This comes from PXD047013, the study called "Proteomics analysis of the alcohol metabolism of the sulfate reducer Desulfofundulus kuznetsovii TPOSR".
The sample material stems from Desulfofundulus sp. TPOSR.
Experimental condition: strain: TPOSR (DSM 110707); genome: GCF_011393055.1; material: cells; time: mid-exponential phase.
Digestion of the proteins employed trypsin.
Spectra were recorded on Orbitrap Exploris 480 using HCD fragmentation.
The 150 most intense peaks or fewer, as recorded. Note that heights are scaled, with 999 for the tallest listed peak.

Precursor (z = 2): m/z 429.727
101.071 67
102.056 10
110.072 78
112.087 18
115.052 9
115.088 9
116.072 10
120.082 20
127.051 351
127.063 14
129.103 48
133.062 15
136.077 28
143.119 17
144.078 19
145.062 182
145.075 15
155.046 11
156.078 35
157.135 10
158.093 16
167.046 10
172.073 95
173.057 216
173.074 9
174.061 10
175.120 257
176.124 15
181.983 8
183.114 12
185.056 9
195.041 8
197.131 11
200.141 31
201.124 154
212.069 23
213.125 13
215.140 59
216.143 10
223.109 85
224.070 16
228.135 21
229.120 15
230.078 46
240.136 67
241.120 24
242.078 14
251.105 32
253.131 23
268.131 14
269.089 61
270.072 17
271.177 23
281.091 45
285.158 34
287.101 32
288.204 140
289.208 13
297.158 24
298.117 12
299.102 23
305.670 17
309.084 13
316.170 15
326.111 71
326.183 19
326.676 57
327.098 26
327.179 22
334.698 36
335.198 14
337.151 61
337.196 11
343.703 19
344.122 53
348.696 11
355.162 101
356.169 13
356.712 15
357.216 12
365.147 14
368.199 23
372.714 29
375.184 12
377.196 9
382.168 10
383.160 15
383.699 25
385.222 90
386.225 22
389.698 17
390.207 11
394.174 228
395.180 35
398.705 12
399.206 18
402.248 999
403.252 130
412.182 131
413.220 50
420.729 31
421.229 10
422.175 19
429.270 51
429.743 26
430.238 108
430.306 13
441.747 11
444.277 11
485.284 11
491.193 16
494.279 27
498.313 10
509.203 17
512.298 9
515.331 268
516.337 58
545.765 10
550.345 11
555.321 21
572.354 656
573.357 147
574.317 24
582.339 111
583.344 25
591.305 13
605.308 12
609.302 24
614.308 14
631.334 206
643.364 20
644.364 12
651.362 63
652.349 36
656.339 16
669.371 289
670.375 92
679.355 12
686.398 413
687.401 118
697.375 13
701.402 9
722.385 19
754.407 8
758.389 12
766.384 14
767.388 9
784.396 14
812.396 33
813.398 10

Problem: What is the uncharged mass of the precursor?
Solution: (m/z − 1.00728) × 2 = 857.439 Da.

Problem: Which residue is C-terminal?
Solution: R = arginine.

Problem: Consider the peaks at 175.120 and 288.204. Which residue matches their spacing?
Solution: The gap amounts to 113.084; the matching residue is leucine or isoleucine (L/I) at residue mass 113.084.

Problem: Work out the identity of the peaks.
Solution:
m/z 402.248: y3
m/z 572.354: y5
m/z 686.398: y6
m/z 669.371: y6-NH3
m/z 515.331: y4
m/z 175.120: y1
m/z 173.057: b2
m/z 145.062: a2
m/z 573.357: y5 M+1
m/z 288.204: y2
m/z 403.252: y3 M+1
m/z 687.401: y6 M+1
m/z 172.073: int(NG)
m/z 670.375: y6-NH3 M+1
m/z 385.222: y3-NH3
m/z 326.111: b4-H2O
m/z 269.089: b3-H2O
m/z 516.337: y4 M+1
m/z 344.122: b4
m/z 230.078: int(DN)
m/z 285.158: int(NGI)
m/z 287.101: b3
m/z 200.141: int(IN-CO)
m/z 327.098: b4-NH3
m/z 271.177: y2-NH3
m/z 386.225: y3-NH3 M+1
m/z 228.135: int(IN)
m/z 343.703: y6++
m/z 144.078: int(NG-CO)
m/z 112.087: immonium R-NH3
m/z 270.072: b3-NH3
m/z 158.093: y1-NH3
m/z 176.124: y1 M+1
m/z 784.396: y7-NH3
m/z 289.208: y2 M+1
m/z 155.046: b2-H2O
m/z 174.061: b2 M+1
m/z 173.074: int(NG) M+1

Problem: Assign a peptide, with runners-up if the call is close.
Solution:
1) GDNGINIR	99%